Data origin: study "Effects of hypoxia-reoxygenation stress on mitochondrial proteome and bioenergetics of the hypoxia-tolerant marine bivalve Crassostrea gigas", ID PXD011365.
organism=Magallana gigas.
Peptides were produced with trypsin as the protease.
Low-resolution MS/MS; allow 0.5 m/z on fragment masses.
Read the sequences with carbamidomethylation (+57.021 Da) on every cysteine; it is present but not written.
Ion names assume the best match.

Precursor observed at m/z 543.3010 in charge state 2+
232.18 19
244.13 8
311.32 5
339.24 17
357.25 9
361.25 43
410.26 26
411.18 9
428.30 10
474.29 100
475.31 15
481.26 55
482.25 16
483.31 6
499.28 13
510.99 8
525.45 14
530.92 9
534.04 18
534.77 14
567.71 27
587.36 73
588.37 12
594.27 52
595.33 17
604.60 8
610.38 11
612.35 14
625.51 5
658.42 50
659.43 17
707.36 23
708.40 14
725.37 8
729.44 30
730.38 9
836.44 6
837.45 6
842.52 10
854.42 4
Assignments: y2 = 232.18; y3 = 361.25; y4 = 474.29; y5 = 587.36; y6 = 658.42; y7 = 729.44; y8 = 842.52; b2 = 244.13; b3 = 357.25; b4 = 428.30; b5 = 499.28; b6 = 612.35; b7 = 725.37; b8 = 854.42; b3-H2O = 339.24; b4-H2O = 410.26; b5-H2O = 481.26; b6-H2O = 594.27; b7-H2O = 707.36; b8-H2O = 836.44; b8-NH3 = 837.45; y4 M+1 = 475.31; y5 M+1 = 588.37; y6 M+1 = 659.43; y7 M+1 = 730.38
Best hit: ENLAALLEGR (prob. 99%)
Error: -0.2 ppm
Bond coverage: 7 of 9
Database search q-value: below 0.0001
From protein: Uncharacterized protein (A0A8W8LLD9)
Observed mass: 1084.587 Da